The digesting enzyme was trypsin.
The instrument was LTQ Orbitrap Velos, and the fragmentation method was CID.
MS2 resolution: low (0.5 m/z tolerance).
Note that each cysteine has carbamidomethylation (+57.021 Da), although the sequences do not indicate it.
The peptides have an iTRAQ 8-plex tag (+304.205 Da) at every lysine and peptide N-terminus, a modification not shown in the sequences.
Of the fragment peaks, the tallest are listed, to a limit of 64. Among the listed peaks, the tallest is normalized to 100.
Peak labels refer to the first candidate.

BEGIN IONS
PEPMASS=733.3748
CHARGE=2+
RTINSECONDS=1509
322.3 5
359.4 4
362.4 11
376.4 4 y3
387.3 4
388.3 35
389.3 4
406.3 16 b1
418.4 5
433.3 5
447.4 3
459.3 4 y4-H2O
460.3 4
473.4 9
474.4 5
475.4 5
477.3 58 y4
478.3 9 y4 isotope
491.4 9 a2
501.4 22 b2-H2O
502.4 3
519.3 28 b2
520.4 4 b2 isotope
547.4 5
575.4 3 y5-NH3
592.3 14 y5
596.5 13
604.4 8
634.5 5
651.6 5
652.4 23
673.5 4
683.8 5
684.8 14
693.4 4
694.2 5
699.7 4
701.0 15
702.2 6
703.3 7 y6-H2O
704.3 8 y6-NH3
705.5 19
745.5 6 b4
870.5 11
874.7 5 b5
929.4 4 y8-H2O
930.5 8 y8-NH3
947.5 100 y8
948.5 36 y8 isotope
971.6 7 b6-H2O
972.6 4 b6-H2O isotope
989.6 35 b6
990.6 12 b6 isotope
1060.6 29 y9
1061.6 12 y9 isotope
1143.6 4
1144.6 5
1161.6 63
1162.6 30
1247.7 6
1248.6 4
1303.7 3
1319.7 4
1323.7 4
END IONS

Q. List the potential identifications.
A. {"TLPEEDTSNR": "very high"}

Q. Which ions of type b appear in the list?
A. b1, b2, b4, b5 and b6.

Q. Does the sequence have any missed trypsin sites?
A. Zero.